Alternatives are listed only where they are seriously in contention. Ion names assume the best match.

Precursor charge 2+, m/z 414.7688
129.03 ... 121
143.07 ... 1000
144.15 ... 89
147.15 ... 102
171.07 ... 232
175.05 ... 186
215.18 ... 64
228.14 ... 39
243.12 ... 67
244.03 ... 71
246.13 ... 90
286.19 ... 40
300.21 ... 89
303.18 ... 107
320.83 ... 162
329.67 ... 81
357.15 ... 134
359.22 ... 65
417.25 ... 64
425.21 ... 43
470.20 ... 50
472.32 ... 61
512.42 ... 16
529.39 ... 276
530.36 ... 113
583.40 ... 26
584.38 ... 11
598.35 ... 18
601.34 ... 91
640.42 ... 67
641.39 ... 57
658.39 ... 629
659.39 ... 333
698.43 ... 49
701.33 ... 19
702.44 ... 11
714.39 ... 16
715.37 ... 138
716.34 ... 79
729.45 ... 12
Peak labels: 175.05 is y1 +R | 246.13 is y2 +A | 359.22 is y3 +L | 472.32 is y4 +L | 286.19 is y5^2+ +V | 658.39 is y6 +S | 329.67 is y6^2+ | 171.07 is b2 +GL | 357.15 is b4 +SV | 470.20 is b5 +L | 583.40 is b6 +L | 228.14 is y2-H2O | 640.42 is y6-H2O | 320.83 is y6-H2O^2+ | 143.07 is a2 | 584.38 is b6 isotope | 659.39 is y6 isotope
Top hit: GLSVLLAR (prob. 99%)
Chemical formula: C37H69N11O10 | Calculated mass: 827.5229 Da | Precursor mass error: +0.2 ppm | Matched intensity: 65% | Taxon: Homo sapiens | Observed mass: 827.523 Da | Stretches of unproven order: G1-L2

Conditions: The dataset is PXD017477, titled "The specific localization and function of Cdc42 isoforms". The origin of the sample is Homo sapiens. Conditions of this sample: strain: HEK; material: cell lysate; extract: GFP-Trap immunoprecipitation, on-bead trypsin/LysC digest; time: 2 days after transfection. Protease used: trypsin. The measurements used Orbitrap Fusion as the mass spectrometer and HCD for fragmentation. Fragment masses are of low resolution, good to about 0.5 m/z.